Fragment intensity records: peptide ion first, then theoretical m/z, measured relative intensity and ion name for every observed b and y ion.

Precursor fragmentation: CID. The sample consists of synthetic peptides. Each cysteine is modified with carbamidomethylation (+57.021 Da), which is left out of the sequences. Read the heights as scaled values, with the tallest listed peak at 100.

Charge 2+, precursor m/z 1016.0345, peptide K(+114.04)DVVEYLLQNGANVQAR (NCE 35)
(358.172, 14) (b2)
(374.215, 44) (y3)
(415.217, 2) (y8++)
(457.241, 17) (b3)
(473.283, 30) (y4)
(479.247, 1) (y9++)
(535.789, 3) (y10++)
(537.795, 4) (b8++)
(556.309, 31) (b4)
(587.326, 49) (y5)
(601.824, 2) (b9++)
(658.363, 27) (y6)
(658.846, 11) (b10++)
(673.862, 5) (y12++)
(685.352, 38) (b5)
(687.357, 8) (b11++)
(715.385, 100) (y7)
(722.875, 5) (b12++)
(738.384, 5) (y13++)
(779.897, 4) (b13++)
(787.918, 7) (y14++)
(829.427, 87) (y8)
(837.452, 7) (y15++)
(848.415, 58) (b6)
(893.460, 13) (b15++)
(894.966, 4) (y16++)
(928.979, 2) (b16++)
(957.486, 72) (y9)
(961.499, 69) (b7)
(1070.570, 64) (y10)
(1074.583, 75) (b8)
(1183.654, 38) (y11)
(1202.642, 53) (b9)
(1316.684, 15) (b10)
(1346.718, 23) (y12)
(1373.706, 6) (b11)
(1444.743, 9) (b12)
(1475.760, 19) (y13)
(1558.786, 9) (b13)
(1574.828, 11) (y14)
(1657.854, 11) (b14)
(1673.897, 3) (y15)
(1788.924, 3) (y16)

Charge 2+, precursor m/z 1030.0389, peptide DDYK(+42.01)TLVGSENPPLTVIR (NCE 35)
(288.203, 2) (y2)
(387.271, 5) (y3)
(488.319, 16) (y4)
(511.245, 3) (b9++)
(519.801, 2) (y9++)
(563.317, 1) (y10++)
(564.230, 3) (b4)
(575.767, 1) (b10++)
(591.828, 2) (y11++)
(601.403, 2) (y5)
(641.362, 3) (y12++)
(665.278, 5) (b5)
(698.456, 10) (y6)
(729.841, 3) (b13++)
(748.428, 3) (y14++)
(778.362, 13) (b6)
(786.383, 3) (b14++)
(795.509, 100) (y7)
(833.480, 14) (y15++)
(836.907, 4) (b15++)
(877.430, 51) (b7)
(886.441, 6) (b16++)
(909.552, 44) (y8)
(915.012, 10) (y16++)
(934.452, 15) (b8)
(942.983, 4) (b17++)
(972.525, 7) (y17++)
(1021.484, 14) (b9)
(1038.594, 8) (y9)
(1125.626, 19) (y10)
(1150.526, 10) (b10)
(1182.648, 96) (y11)
(1264.569, 43) (b11)
(1281.716, 27) (y12)
(1361.622, 5) (b12)
(1394.800, 10) (y13)
(1458.675, 3) (b13)
(1495.848, 11) (y14)
(1571.759, 8) (b14)
(1672.807, 6) (b15)
(1771.875, 11) (b16)
(1884.959, 19) (b17)

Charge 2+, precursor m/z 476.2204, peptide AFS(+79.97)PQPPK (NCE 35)
(147.113, 6) (y1)
(219.113, 25) (b2)
(235.142, 2) (y4++)
(244.166, 15) (y2)
(283.668, 3) (y5++)
(341.218, 100) (y3)
(367.168, 3) (y6++)
(386.111, 32) (b3)
(440.702, 26) (y7++)
(469.277, 13) (y4)
(483.164, 3) (b4)
(566.330, 37) (y5)
(611.223, 55) (b5)
(708.275, 6) (b6)
(733.328, 62) (y6)
(805.328, 5) (b7)
(880.396, 2) (y7)

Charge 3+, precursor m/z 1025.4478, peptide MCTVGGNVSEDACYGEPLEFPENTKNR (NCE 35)
(292.078, 1) (b2)
(393.126, 3) (b3)
(429.725, 7) (y7++)
(492.194, 4) (b4)
(503.259, 11) (y8++)
(567.781, 3) (y9++)
(632.347, 3) (y5)
(672.849, 27) (y11++)
(720.280, 1) (b7)
(737.370, 4) (y12++)
(761.390, 3) (y6)
(765.881, 8) (y13++)
(819.349, 4) (b8)
(847.413, 6) (y14++)
(858.443, 14) (y7)
(927.428, 2) (y15++)
(962.947, 7) (y16++)
(1005.511, 10) (y8)
(1084.981, 7) (y18++)
(1128.497, 47) (y19++)
(1134.554, 2) (y9)
(1150.450, 2) (b11)
(1178.031, 16) (y20++)
(1221.487, 1) (b12)
(1235.053, 9) (y21++)
(1263.564, 28) (y22++)
(1292.074, 100) (y23++)
(1341.609, 37) (y24++)
(1344.691, 6) (y11)
(1392.132, 73) (y25++)
(1393.591, 67) (b25++)
(1473.733, 3) (y12)
(1544.581, 1) (b14)
(1730.646, 5) (b16)

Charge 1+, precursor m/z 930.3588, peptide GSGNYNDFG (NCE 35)
(316.125, 2) (b4)
(452.178, 5) (y4)
(479.188, 12) (b5)
(593.231, 7) (b6)
(615.241, 9) (y5)
(708.258, 43) (b7)
(729.284, 2) (y6)
(786.305, 11) (y7)
(855.327, 100) (b8)
(873.337, 1) (y8)

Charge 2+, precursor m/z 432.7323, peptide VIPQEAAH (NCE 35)
(213.160, 15) (b2)
(214.100, 1) (y4++)
(326.656, 100) (y6++)
(652.305, 43) (y6)